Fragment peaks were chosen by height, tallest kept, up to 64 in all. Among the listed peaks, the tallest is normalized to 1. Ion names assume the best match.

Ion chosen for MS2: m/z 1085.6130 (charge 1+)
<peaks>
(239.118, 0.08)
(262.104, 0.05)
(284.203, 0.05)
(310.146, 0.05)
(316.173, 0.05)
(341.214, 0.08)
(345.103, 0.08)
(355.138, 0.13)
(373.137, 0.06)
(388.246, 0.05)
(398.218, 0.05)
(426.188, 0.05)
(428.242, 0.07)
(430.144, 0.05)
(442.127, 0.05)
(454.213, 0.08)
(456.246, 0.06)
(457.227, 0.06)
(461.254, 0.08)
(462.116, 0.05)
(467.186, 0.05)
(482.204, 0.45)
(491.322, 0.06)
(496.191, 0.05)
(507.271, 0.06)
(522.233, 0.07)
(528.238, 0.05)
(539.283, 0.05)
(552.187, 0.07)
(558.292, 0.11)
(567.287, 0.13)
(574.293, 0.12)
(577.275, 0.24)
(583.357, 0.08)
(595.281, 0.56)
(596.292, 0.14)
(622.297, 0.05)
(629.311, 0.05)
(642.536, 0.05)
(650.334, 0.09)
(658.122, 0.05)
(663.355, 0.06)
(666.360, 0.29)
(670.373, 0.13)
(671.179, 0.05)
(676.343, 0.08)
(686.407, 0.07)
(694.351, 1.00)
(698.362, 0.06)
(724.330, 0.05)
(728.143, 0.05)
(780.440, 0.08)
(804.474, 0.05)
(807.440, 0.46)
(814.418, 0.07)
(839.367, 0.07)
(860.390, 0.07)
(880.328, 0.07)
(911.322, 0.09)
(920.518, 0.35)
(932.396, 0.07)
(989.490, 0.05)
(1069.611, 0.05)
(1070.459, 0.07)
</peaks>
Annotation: b2 239.12, internal QLV 341.21, internal DQLV 456.25, b4 482.20, y4 491.32, a5 567.29, b5-H2O 577.28, b5 595.28, b5 isotope 596.29, a6 666.36, b6-H2O 676.34, b6 694.35, b7 807.44, b8 920.52
First choice: HTDQLVLIF
How sure: near certain
Modified residues: none; Monoisotopic mass: 1084.5917 Da; Precursor mass error: +12.9 ppm; Cleavages seen: 6 of 8; From protein: Ubiquilin-1 (UBQLN1, Q9UMX0); Location: 72-80; Neutral mass: 1084.606 Da; Order not shown by the fragments: H1-T2, D3-Q4

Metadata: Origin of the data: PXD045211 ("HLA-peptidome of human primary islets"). Biological source: Homo sapiens. Islets lysed by bead beating in IGEPAL buffer; HLA-I complexes immunoprecipitated with W6/32 beads, peptides acid-eluted, 5 kDa filtered, C18 cleaned; nanoElute Aurora C18 60 min gradient on timsTOF SCP, DDA-PASEF. Experimental condition: material: pancreatic islets; clinical group: non-diabetic donor; treatment: none (untreated); extract: HLA class I-bound peptides (W6/32 immunoprecipitation). Protease treatment was omitted before the peptides were measured. These spectra were measured on timsTOF SCP.